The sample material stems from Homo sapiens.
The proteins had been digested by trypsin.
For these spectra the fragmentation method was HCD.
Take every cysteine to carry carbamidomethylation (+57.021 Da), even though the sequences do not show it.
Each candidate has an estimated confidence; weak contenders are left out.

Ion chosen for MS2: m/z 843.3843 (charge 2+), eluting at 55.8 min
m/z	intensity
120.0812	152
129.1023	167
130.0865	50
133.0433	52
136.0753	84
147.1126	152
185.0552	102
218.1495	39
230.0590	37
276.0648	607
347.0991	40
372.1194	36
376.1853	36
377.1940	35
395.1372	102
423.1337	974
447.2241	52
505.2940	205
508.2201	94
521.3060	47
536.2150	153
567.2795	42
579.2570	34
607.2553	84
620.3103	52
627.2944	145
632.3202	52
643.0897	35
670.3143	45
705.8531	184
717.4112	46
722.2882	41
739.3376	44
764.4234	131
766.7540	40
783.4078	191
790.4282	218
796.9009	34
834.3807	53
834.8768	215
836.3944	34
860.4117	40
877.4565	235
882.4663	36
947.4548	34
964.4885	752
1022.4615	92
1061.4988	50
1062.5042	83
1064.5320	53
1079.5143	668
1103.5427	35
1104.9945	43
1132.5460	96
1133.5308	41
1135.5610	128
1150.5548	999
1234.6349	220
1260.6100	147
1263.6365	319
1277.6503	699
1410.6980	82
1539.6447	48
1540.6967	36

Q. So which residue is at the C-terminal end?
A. K, that is, lysine.

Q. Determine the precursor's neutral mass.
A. From (m/z − 1.00728) × 2 we get 1684.754 Da.

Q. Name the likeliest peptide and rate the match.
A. CDFLADSSGLDRMAK - confident, 99%

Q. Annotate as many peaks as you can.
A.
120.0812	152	imm F
129.1023	167	y1-H2O
130.0865	50	y1-NH3
133.0433	52	a1
136.0753	84	unassigned
147.1126	152	y1
185.0552	102	unassigned
218.1495	39	y2
230.0590	37	unassigned
276.0648	607	b2
347.0991	40	unassigned
372.1194	36	unassigned
376.1853	36	internal DFL
377.1940	35	unassigned
395.1372	102	a3
423.1337	974	b3
447.2241	52	internal DFLA
505.2940	205	y4
508.2201	94	a4
521.3060	47	unassigned
536.2150	153	b4
567.2795	42	unassigned
579.2570	34	a5
607.2553	84	b5
620.3103	52	y5
627.2944	145	unassigned
632.3202	52	y12 2+
643.0897	35	unassigned
670.3143	45	unassigned
705.8531	184	y13 2+
717.4112	46	unassigned
722.2882	41	b6
739.3376	44	unassigned
764.4234	131	unassigned
766.7540	40	unassigned
783.4078	191	unassigned
790.4282	218	y7
796.9009	34	unassigned
834.3807	53	precursor-H2O 2+
834.8768	215	precursor-NH3 2+
836.3944	34	unassigned
860.4117	40	unassigned
877.4565	235	y8
882.4663	36	unassigned
947.4548	34	y9-NH3
964.4885	752	y9
1022.4615	92	unassigned
1061.4988	50	y10-H2O
1062.5042	83	unassigned
1064.5320	53	unassigned
1079.5143	668	y10
1103.5427	35	unassigned
1104.9945	43	unassigned
1132.5460	96	y11-H2O
1133.5308	41	y11-NH3
1135.5610	128	unassigned
1150.5548	999	y11
1234.6349	220	unassigned
1260.6100	147	unassigned
1263.6365	319	y12
1277.6503	699	unassigned
1410.6980	82	y13
1539.6447	48	b14
1540.6967	36	unassigned

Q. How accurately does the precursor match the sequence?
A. The calculated m/z equals 843.3847; accordingly, the error equals -0.5 ppm.